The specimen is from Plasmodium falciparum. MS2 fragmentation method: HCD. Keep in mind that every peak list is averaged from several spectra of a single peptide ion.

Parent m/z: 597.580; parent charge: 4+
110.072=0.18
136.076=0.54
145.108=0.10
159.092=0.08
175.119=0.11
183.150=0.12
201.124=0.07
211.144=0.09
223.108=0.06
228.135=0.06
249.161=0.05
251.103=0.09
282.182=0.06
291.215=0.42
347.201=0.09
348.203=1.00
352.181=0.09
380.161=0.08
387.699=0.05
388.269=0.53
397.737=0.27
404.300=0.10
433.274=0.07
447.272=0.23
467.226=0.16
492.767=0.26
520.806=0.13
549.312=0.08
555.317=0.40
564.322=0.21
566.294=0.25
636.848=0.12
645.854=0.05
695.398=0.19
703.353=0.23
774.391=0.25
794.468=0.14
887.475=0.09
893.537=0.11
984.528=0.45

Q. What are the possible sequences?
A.
1. [iTRAQ4plex]-K[iTRAQ4plex]YDVVFSYLPLAHVYER - very strong

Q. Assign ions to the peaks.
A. {"175.12": "y1+", "467.23": "y3+", "566.29": "y4+", "703.35": "y5+", "352.18": "y5++", "774.39": "y6+", "387.70": "y6++", "887.48": "y7+", "984.53": "y8+", "492.77": "y8++", "549.31": "y9++", "695.40": "b3+", "348.20": "b3++", "794.47": "b4+", "397.74": "b4++", "893.54": "b5+", "447.27": "b5++", "520.81": "b6++", "564.32": "b7++", "645.85": "b8++", "555.32": "b7-H2O++", "636.85": "b8-H2O++", "183.15": "LP-CO internal", "211.14": "LP internal", "223.11": "SY-CO internal", "251.10": "SY internal", "282.18": "PLA internal", "110.07": "immonium H", "136.08": "immonium Y", "145.11": "intact tag"}

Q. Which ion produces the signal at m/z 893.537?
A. The identity of the m/z 893.537 peak is b5+: the first 5 residues (KYDVV), charge 1+.

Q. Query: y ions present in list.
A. y1, y3, y4, y5, y6, y7, y8 and y9.

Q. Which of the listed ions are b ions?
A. b3, b4, b5, b6, b7 and b8.